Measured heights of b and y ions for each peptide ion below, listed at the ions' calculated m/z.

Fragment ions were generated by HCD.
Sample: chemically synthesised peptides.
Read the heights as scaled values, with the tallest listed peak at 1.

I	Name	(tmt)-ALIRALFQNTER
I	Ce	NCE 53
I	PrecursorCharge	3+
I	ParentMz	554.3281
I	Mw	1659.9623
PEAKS
175.119 = 0.860 y1; 301.207 = 0.830 b1; 304.162 = 0.100 y2; 342.242 = 0.250 b4^2; 377.760 = 0.090 b5^2;
405.209 = 0.070 y3; 414.291 = 1.000 b2; 434.303 = 0.140 b6^2; 507.837 = 0.060 b7^2; 519.252 = 0.090 y4;
527.375 = 0.280 b3; 571.866 = 0.060 b8^2; 628.887 = 0.030 b9^2; 647.311 = 0.080 y5; 683.477 = 0.030 b4;
794.379 = 0.100 y6; 867.598 = 0.010 b6; 907.463 = 0.040 y7; 978.500 = 0.060 y8

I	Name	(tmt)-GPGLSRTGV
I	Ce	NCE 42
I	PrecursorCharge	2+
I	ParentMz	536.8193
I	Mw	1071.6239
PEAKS
118.086 = 0.170 y1; 175.108 = 0.340 y2; 276.155 = 0.170 y3; 287.192 = 0.610 b1; 384.244 = 0.030 b2;
393.727 = 0.060 y8^2; 399.245 = 0.460 b6^2; 432.257 = 0.160 y4; 441.266 = 0.730 b3; 449.769 = 0.070 b7^2;
478.280 = 0.260 b8^2; 519.289 = 0.150 y5; 554.350 = 1.000 b4; 632.373 = 0.060 y6; 641.382 = 0.450 b5;
689.394 = 0.130 y7; 786.447 = 0.440 y8

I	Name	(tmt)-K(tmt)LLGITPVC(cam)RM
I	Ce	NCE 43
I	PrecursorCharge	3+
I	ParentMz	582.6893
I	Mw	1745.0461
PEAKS
294.218 = 0.660 b1^2; 306.159 = 0.070 y2; 350.760 = 0.510 b2^2; 407.302 = 0.360 b3^2; 435.812 = 1.000 b4^2;
466.190 = 0.080 y3; 492.355 = 0.500 b5^2; 542.878 = 0.710 b6^2; 587.428 = 0.140 b1; 640.939 = 0.120 b8^2;
662.311 = 0.340 y5; 700.512 = 0.050 b2; 763.359 = 0.160 y6; 813.596 = 0.050 b3; 870.618 = 0.140 b4;
876.443 = 0.070 y7; 933.464 = 0.240 y8; 1046.549 = 0.130 y9; 1159.633 = 0.130 y10

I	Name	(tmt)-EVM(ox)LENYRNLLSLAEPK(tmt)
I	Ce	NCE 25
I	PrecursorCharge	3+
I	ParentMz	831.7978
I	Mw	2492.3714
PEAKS
237.168 = 0.020 y2^2; 359.213 = 0.130 b1; 376.276 = 0.080 y1; 458.281 = 0.100 b2; 473.328 = 1.000 y2;
602.371 = 0.170 y3; 605.317 = 0.020 b3; 640.829 = 0.100 b8^2; 673.408 = 0.210 y4; 697.850 = 0.040 b9^2;
754.392 = 0.050 b10^2; 766.954 = 0.030 y11^2; 786.492 = 0.070 y5; 823.975 = 0.240 y12^2; 847.443 = 0.100 b5;
854.451 = 0.080 b12^2; 873.524 = 0.140 y6; 888.496 = 0.050 y13^2; 910.993 = 0.150 b13^2; 945.038 = 0.070 y14^2;
946.511 = 0.210 b14^2; 986.608 = 0.080 y7; 1011.032 = 0.720 b15^2; 1018.556 = 0.060 y15^2; 1068.090 = 0.090 y16^2;
1213.735 = 0.040 y9

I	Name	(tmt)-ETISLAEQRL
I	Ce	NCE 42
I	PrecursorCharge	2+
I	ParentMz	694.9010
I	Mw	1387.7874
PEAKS
132.102 = 0.050 y1; 288.203 = 0.120 y2; 359.213 = 0.730 b1; 416.262 = 0.790 y3; 460.260 = 0.650 b2;
573.345 = 0.460 b3; 616.341 = 0.220 y5; 629.354 = 0.110 b9^2; 660.377 = 1.000 b4; 729.425 = 0.080 y6;
773.461 = 0.460 b5; 816.457 = 0.240 y7; 844.498 = 0.410 b6; 929.541 = 0.090 y8; 973.540 = 0.220 b7;
1030.589 = 0.180 y9; 1101.599 = 0.070 b8

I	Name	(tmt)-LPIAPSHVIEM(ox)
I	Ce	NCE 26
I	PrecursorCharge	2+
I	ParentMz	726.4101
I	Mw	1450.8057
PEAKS
166.053 = 0.050 y1; 295.096 = 0.080 y2; 343.254 = 0.260 b1; 408.180 = 0.130 y3; 473.290 = 0.580 b7^2;
507.248 = 0.050 y4; 522.824 = 1.000 b8^2; 553.391 = 0.060 b3; 579.366 = 0.680 b9^2; 624.428 = 0.170 b4;
643.887 = 0.780 b10^2; 808.513 = 0.080 b6; 828.392 = 0.070 y7; 899.429 = 0.030 y8; 945.572 = 0.090 b7;
1044.640 = 0.130 b8; 1109.566 = 0.140 y10; 1157.724 = 0.060 b9

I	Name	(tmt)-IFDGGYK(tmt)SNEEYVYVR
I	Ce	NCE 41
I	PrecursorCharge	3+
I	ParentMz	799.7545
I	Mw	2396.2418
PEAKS
175.119 = 1.000 y1; 274.187 = 0.130 y2; 343.254 = 0.690 b1; 437.251 = 0.160 y3; 490.323 = 0.120 b2;
536.319 = 0.090 y4; 605.350 = 0.570 b3; 620.361 = 0.170 b7^2; 662.371 = 0.150 b4; 663.877 = 0.070 b8^2;
699.382 = 0.320 y5; 719.393 = 0.170 b5; 720.898 = 0.110 b9^2; 758.404 = 0.030 y10^2; 785.419 = 0.210 b10^2;
828.425 = 0.210 y6; 849.941 = 0.390 b11^2; 868.446 = 0.040 y12^2; 882.456 = 0.140 b6; 896.957 = 0.170 y13^2;
931.472 = 0.130 b12^2; 954.470 = 0.050 y14^2; 957.468 = 0.100 y7; 981.006 = 0.030 b13^2; 1028.005 = 0.050 y15^2;
1071.510 = 0.100 y8; 1112.072 = 0.050 b15^2; 1158.543 = 0.180 y9

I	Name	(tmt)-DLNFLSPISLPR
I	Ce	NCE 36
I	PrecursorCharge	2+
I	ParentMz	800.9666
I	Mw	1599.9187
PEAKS
175.119 = 0.200 y1; 272.172 = 0.440 y2; 345.197 = 1.000 b1; 385.256 = 0.100 y3; 458.281 = 0.360 b2;
472.288 = 0.130 y4; 572.324 = 0.580 b3; 585.372 = 0.020 y5; 682.425 = 0.370 y6; 719.393 = 0.590 b4;
769.457 = 0.450 y7; 832.477 = 0.560 b5; 882.541 = 0.360 y8; 919.509 = 0.790 b6; 1016.561 = 0.030 b7;
1029.609 = 0.250 y9; 1129.646 = 0.120 b8; 1143.652 = 0.350 y10; 1216.677 = 0.140 b9; 1256.736 = 0.470 y11;
1329.762 = 0.050 b10; 1426.814 = 0.050 b11

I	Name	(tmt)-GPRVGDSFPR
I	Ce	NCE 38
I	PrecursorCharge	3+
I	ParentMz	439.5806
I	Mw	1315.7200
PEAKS
175.119 = 0.340 y1; 210.124 = 0.020 y3^2; 270.676 = 0.250 b3^2; 272.172 = 0.250 y2; 287.192 = 0.300 b1;
348.721 = 0.030 b5^2; 384.244 = 0.010 b2; 406.235 = 1.000 b6^2; 419.240 = 0.100 y3; 449.751 = 0.440 b7^2;
506.272 = 0.690 y4; 515.775 = 0.050 y9^2; 621.299 = 0.080 y5; 678.321 = 0.220 y6; 777.389 = 0.080 y7;
811.462 = 0.020 b6; 898.494 = 0.020 b7

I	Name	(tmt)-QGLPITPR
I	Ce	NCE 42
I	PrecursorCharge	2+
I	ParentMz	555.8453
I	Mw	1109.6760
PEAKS
175.119 = 0.420 y1; 272.172 = 0.290 y2; 358.229 = 0.240 b1; 373.219 = 0.070 y3; 415.250 = 0.490 b2;
486.303 = 0.010 y4; 528.334 = 1.000 b3; 583.356 = 0.220 y5; 625.387 = 0.090 b4; 696.440 = 0.020 y6;
738.471 = 0.170 b5; 753.462 = 0.150 y7; 839.519 = 0.050 b6